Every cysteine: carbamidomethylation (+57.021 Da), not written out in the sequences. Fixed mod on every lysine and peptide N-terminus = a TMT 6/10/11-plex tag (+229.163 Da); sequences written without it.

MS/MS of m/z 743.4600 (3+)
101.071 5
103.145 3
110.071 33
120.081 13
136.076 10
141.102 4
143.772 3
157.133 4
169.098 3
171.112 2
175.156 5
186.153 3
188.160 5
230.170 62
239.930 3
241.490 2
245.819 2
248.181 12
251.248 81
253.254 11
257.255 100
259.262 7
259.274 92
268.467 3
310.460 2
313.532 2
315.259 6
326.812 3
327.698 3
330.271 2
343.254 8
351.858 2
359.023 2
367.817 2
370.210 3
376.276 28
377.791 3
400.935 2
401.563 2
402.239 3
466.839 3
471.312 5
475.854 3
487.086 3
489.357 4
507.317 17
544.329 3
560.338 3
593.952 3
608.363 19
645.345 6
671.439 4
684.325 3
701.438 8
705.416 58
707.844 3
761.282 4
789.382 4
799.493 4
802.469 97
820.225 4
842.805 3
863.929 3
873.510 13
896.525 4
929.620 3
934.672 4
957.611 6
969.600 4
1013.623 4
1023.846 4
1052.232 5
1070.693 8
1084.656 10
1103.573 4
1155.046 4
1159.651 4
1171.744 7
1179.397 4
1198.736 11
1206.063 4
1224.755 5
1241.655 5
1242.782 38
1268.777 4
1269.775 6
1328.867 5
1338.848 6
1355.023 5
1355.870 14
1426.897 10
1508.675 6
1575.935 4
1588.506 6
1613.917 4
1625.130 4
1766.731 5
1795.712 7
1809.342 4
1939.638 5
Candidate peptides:
1. IQKEITALAPPTMK (99%)
Calculated mass: 2227.3582 Da
Mass error: -0.0 ppm
Backbone bonds with an ion: 12 of 13
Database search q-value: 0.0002
Protein: Actin (MGAL_10B092169A, A0A8B6GYR0)
Location: 770-783
Observed mass: 2227.358 Da
Order not fixed by the main ion series: K3-E4
Fragment annotation: Q immonium = 101.071 | intact tag = 230.170 | a1 = 315.259 | b1 = 343.254 | y1 = 376.276 | b2 = 471.312 | y2 = 507.317 | y3 = 608.363 | int. KEIT = 701.438 | y4 = 705.416 | y5 = 802.469 | y6 = 873.510 | a4 = 929.620 | b4 = 957.611 | b5 = 1070.693 | b6 = 1171.744 | b7 = 1242.782 | b8-NH3 = 1338.848 | b8 = 1355.870 | b9 = 1426.897

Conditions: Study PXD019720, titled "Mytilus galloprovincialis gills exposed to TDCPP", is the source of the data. organism=Mytilus galloprovincialis. Experimental condition: run type: fraction series; material: gills; mixed conditions: control, solvent control (acetone) and TDCPP 10 µg/L at 7 and 28 days; extract: high pH reversed-phase peptide fraction; fraction: fraction 7. The enzyme used for digestion was trypsin. The measurements were made on LTQ Orbitrap Elite.